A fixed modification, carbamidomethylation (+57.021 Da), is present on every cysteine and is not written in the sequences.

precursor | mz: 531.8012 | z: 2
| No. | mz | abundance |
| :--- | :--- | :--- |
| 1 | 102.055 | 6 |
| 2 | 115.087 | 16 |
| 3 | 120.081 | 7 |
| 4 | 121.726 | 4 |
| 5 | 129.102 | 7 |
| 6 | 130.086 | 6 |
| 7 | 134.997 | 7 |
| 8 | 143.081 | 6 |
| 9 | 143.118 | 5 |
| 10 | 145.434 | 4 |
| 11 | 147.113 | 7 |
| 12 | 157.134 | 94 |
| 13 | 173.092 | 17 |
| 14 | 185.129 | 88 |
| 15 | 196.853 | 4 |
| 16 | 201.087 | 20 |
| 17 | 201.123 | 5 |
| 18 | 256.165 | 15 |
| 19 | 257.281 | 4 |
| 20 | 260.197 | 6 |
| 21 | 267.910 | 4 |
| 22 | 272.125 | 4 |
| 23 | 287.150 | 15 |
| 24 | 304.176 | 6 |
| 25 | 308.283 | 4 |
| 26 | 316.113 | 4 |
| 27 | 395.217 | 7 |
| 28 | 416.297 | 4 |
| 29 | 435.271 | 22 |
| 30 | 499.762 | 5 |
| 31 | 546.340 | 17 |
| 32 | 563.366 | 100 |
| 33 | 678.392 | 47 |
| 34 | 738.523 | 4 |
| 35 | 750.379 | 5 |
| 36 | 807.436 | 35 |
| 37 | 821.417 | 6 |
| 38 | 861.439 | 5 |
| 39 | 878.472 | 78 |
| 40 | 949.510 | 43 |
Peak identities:
147.113: y1+
260.197: y2+
416.297: y3+
563.366: y4+
678.392: y5+
807.436: y6+
878.472: y7+
949.510: y8+
185.129: b2+
256.165: b3+
129.102: y1-H2O+
130.086: y1-NH3+
546.340: y4-NH3+
395.217: y6-H2O++
861.439: y7-NH3+
157.134: a2+
115.087: int. AA-CO
143.081: int. AA
173.092: int. AE-CO
201.087: int. AE
272.125: int. AAE
304.176: int. FR
316.113: int. AED
102.055: immonium E
120.081: immonium F
Sequence: LAAEDFRLK (prob. 99%)
PTMs: none | Formula: C48H79N13O14 | Monoisotopic mass: 1061.5869 Da | Explained intensity: 87% | Backbone bonds with an ion: 8 of 8 | Taxon: Mus musculus | Neutral mass: 1061.588 Da | Order not fixed by the main ion series: none

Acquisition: The biological material was derived from Mus musculus. Recorded for this sample: fraction: SAX fraction pH 11. Digested with trypsin. Precursor fragmentation: HCD.